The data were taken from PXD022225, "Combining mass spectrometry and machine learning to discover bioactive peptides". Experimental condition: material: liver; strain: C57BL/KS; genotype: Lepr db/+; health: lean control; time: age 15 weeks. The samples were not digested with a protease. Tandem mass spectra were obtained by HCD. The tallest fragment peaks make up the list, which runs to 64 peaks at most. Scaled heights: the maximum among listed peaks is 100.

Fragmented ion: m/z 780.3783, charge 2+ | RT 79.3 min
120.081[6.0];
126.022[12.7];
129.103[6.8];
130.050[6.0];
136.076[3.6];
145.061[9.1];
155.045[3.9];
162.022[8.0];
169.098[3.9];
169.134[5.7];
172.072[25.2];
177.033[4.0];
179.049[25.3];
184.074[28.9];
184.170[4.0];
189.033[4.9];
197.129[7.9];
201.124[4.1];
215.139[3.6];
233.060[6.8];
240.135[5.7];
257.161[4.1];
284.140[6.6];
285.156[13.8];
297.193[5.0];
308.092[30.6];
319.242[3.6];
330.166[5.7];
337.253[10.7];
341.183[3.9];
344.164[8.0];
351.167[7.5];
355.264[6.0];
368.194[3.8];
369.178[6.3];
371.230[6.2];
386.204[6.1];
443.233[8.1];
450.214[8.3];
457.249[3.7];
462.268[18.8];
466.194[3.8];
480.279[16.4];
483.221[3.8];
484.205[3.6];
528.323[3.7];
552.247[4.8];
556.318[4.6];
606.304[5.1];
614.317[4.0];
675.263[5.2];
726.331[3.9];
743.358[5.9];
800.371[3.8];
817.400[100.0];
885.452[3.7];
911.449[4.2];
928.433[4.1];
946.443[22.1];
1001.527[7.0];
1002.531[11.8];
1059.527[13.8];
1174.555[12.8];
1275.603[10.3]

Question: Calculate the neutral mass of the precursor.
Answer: The m/z less the proton mass (1.00728), all multiplied by 2, is 1558.742 Da.

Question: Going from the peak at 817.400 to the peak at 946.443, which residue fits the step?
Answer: That is a gap of 129.043, so it matches glutamate (E) (residue mass 129.043).

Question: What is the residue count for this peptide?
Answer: 15 residues in total.

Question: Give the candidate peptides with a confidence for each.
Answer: GNLTDLEPNGVRSGM 99%

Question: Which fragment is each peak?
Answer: 450.214 (y4); 606.304 (y6); 817.400 (y8); 946.443 (y9); 1059.527 (y10); 1174.555 (y11); 1275.603 (y12); 172.072 (b2); 285.156 (b3); 386.204 (b4); 614.317 (b6); 743.358 (b7); 800.371 (y8-NH3); 928.433 (y9-H2O); 155.045 (b2-NH3); 368.194 (b4-H2O); 369.178 (b4-NH3); 483.221 (b5-H2O); 484.205 (b5-NH3); 726.331 (b7-NH3); 257.161 (a3); 145.061 (internal-SG); 197.129 (internal-LT-H2O); 215.139 (internal-LT); 330.166 (internal-LTD)